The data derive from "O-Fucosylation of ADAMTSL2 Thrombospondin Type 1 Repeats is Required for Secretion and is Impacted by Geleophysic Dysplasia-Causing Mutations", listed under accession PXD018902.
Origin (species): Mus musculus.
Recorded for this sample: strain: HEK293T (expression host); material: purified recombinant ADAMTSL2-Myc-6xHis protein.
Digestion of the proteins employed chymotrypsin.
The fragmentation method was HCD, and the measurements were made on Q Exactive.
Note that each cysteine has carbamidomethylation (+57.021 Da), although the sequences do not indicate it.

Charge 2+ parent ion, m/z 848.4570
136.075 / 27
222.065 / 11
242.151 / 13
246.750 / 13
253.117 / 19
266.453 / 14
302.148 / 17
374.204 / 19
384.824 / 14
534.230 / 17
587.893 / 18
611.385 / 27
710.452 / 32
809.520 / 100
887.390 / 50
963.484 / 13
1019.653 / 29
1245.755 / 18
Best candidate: AALQKVVVPIYCTSF (0.90)
Modified residues: only the fixed ones | Formula: C79H126N18O21S | Mass error: -4.2 ppm | Matched intensity: 70% | Bonds covered: 5 of 14 | Source protein: Calcium homeostasis endoplasmic reticulum protein (Cherp, Q8CGZ0) | Protein positions: 235-249 | Taxon: Mus musculus | Order not shown by the fragments: A1-V6, P9-I10, Y11-T13, S14-F15
Annotated peaks: imm Y (136.08), internal-LQ (242.15), y2+ (253.12), internal-PIY (374.20), b6+ (611.39), b7+ (710.45), b8+ (809.52), y7+ (887.39), b10+ (1019.65)